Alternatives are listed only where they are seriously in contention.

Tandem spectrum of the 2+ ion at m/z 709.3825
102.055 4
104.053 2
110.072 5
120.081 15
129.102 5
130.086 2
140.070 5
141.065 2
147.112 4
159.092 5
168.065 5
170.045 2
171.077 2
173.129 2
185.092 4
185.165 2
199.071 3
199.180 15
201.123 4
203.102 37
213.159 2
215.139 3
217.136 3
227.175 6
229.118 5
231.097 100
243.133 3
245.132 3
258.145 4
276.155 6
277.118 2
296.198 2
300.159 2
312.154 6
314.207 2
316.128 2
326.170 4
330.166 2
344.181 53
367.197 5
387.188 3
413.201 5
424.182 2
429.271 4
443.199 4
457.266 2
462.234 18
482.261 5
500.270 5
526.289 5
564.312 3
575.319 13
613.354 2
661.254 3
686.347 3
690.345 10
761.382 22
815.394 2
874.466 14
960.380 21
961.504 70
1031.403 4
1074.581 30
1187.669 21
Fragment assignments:
m/z 147.112: y1 +K
m/z 276.155: y2 +E
m/z 462.234: y3 +W
m/z 575.319: y4 +L
m/z 690.345: y5 +D
m/z 761.382: y6 +A
m/z 874.466: y7 +L
m/z 961.504: y8 +S
m/z 1074.581: y9 +I
m/z 1187.669: y10 +L
m/z 231.097: b2 +TE
m/z 344.181: b3 +L
m/z 457.266: b4 +I
m/z 129.102: y1-H2O
m/z 130.086: y1-NH3
m/z 258.145: y2-H2O
m/z 326.170: b3-H2O
m/z 526.289: b5-H2O
m/z 203.102: a2
m/z 429.271: a4
m/z 173.129: int IS-CO
m/z 199.180: int LI-CO
m/z 201.123: int IS
m/z 215.139: int EL-CO
m/z 227.175: int LI
m/z 229.118: int DL
m/z 243.133: int EL
m/z 296.198: int LIS-H2O
m/z 314.207: int LIS
m/z 316.128: int WE
m/z 387.188: int SLAD
m/z 102.055: imm(E)
m/z 159.092: imm(W)
Match: TELISLADLWEK (prob. 0.99)
Theoretical neutral mass: 1416.7500 Da | Intensity explained: 78% | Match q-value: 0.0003 | Protein: Uncharacterized protein (NEMVEDRAFT_v1g247512, A7SUN8) | Location: 413-424

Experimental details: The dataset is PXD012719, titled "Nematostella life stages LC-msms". Sample from Nematostella vectensis. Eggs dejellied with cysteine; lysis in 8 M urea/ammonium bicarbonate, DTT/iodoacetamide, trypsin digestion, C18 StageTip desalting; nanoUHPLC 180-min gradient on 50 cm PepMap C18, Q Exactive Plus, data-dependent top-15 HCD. The sample was digested using trypsin. The peak lists were processed by MaxQuant, which moves fragments of known charge to their 1+ m/z.